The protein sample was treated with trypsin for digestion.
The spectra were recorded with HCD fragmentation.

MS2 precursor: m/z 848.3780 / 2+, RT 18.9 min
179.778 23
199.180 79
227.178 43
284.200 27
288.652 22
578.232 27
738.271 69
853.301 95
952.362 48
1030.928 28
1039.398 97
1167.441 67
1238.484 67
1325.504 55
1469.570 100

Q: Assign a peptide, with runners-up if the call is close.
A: ILGSSAQSVDC(+57.02)C(+57.02)ENR
Confidence in the match: 0.99

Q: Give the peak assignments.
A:
y(4): 578.232
y(5): 738.271
y(6): 853.301
y(7): 952.362
y(8): 1039.398
y(9): 1167.441
y(10): 1238.484
y(11): 1325.504
y(13): 1469.570
b(2): 227.178
b(3): 284.200
a(2): 199.180

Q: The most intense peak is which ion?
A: m/z 1469.570 is identified as y(13), representing the last 13 residues (GSSAQSVDCCENR), charge 1+.

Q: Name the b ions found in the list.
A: b2 and b3.

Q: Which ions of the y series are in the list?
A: y4, y5, y6, y7, y8, y9, y10, y11 and y13.